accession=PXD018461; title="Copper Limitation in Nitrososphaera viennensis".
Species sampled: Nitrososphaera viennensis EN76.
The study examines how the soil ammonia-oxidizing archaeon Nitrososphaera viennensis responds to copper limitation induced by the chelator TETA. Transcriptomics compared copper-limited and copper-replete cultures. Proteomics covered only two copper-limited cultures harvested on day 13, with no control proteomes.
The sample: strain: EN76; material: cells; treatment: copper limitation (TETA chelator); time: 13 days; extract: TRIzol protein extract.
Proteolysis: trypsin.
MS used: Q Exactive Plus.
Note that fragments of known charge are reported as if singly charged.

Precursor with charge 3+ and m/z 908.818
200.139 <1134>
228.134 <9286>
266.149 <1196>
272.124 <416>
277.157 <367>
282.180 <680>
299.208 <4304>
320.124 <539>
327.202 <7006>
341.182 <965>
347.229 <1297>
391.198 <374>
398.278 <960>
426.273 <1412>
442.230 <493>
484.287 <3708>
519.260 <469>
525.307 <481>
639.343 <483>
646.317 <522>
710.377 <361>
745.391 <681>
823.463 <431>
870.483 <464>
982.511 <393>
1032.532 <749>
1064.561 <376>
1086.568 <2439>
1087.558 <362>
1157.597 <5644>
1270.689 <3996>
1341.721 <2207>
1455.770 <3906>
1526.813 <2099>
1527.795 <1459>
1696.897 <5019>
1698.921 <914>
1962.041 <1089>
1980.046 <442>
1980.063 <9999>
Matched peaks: 200.139 a3, 228.134 b3, 272.124 internal-VDG, 299.208 a4, 320.124 internal-DGF, 327.202 b4, 341.182 internal-PSVG, 347.229 y3, 398.278 a5, 426.273 b5, 484.287 y4, 525.307 internal-PSVGLA, 745.391 b8, 870.483 y7, 982.511 y8-NH3, 1086.568 y9, 1157.597 y10, 1270.689 y11, 1341.721 y12, 1455.770 y13, 1526.813 y14, 1696.897 y16, 1962.041 y19-H2O, 1980.063 y19
Suggested sequence: GGIVVDGFPSVGLANAIASEC(+57.02)LIHSLK - 0.99
PTMs: carbamidomethylation on C21
Elemental formula: C121H198N32O37S
Calculated mass: 2723.4316 Da
From protein: Proteasome assembly chaperone family protein (NVIE_025190, A0A060HMR8)
Residues: 48-74
Organism: Nitrososphaera viennensis
Measured neutral mass: 2723.432 Da